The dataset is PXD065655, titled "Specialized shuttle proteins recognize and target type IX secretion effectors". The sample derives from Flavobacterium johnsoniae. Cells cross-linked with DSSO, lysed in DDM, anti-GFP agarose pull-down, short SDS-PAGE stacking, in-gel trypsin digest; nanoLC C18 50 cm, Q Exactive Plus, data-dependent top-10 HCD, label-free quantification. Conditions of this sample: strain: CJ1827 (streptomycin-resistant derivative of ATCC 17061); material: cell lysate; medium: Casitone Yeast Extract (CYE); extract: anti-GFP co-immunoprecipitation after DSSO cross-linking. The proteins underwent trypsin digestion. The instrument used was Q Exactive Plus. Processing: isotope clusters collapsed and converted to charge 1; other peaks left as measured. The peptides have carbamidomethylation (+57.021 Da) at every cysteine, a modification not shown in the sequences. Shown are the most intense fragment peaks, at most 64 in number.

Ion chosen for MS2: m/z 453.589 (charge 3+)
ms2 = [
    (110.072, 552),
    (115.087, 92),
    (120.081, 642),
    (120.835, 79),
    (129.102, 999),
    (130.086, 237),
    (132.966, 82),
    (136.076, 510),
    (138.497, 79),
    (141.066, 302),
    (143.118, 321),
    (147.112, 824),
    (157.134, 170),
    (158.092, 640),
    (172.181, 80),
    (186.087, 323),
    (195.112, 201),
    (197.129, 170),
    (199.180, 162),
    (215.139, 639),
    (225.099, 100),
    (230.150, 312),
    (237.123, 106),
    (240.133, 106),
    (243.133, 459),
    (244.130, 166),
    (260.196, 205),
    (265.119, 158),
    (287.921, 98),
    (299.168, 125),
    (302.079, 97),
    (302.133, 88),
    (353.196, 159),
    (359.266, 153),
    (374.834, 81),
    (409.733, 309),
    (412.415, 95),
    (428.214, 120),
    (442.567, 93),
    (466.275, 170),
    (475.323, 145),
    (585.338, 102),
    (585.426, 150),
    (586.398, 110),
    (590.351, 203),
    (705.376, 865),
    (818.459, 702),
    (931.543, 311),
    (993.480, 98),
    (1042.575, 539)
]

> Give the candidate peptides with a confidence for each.
NALEIIDDVTKK, 0.99

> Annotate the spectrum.
y1-H2O	129.102
y1-NH3	130.086
y1	147.112
a2	158.092
b2	186.087
int. LE-CO	215.139
int. TK	230.150
int. LE	243.133
b3	299.168
y6++	353.196
y7++	409.733
b4	428.214
y8++	466.275
y4	475.323
y5	590.351
y6	705.376
y7	818.459
y8	931.543
y9-H2O	1042.575